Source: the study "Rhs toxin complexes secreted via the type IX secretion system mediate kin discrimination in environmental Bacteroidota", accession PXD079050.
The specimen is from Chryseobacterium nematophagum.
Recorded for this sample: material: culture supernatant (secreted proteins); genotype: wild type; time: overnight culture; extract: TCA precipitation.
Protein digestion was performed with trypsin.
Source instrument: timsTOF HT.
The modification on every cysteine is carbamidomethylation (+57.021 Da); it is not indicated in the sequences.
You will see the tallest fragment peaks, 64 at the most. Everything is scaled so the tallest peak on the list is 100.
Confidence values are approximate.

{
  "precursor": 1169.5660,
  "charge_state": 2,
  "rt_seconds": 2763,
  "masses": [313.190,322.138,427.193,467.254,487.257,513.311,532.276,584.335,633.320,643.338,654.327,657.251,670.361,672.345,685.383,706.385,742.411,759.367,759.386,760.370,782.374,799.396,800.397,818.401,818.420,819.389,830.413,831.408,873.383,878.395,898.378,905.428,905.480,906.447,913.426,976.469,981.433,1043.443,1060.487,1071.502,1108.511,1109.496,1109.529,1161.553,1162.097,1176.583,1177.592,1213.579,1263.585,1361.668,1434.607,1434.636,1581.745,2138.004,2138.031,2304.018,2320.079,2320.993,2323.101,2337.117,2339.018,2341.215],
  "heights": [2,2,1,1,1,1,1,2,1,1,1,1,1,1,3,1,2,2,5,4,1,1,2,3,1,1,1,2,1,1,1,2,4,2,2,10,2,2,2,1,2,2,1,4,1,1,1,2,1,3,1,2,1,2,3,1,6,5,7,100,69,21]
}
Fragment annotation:
- y4, 532.28
- y5, 633.32
- b7-NH3, 782.37
- b7, 799.40
- y8-H2O, 800.40
- y8, 818.40
- y9, 905.43
- y10, 976.47
- y20-H2O++, 1060.49
- y12, 1176.58
- y12 iso1, 1177.59
- b11, 1263.59
- y20, 2138.00
Peptide: LSDQNLQDFTTVASGGATLDER 0.90
Molecular formula: C97H156N28O39
Mass error: +3.8 ppm
Precursor neutral mass: 2337.117 Da
Apparently also in the isolation window: VVNVTATGYYYYDAPNSQWK [z=2] - b3 313.19, b7 685.38, b8 742.41, y7 830.41, y9 1108.51, y11 1434.64